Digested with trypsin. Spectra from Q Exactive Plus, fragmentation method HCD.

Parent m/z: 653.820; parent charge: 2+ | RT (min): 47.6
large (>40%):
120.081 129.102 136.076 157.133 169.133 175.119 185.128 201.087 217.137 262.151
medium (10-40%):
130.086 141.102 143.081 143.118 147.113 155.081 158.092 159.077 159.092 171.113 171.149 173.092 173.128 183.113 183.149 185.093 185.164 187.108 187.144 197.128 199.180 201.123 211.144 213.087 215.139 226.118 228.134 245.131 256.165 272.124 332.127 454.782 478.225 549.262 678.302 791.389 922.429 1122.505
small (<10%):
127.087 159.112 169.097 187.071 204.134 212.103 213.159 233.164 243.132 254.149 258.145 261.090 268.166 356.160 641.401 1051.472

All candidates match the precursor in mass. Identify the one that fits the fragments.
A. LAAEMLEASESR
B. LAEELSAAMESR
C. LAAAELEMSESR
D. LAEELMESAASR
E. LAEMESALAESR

A; LAAEMLEASESR.

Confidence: 99%
Fragment assignments: 157.133 a2 | 158.092 y1-NH3 | 175.119 y1 | 185.128 b2 | 256.165 b3 | 262.151 y2 | 272.124 int. AAE | 332.127 int. AEM | 478.225 y4 | 549.262 y5 | 678.302 y6 | 791.389 y7 | 922.429 y8 | 1051.472 y9 | 1122.505 y10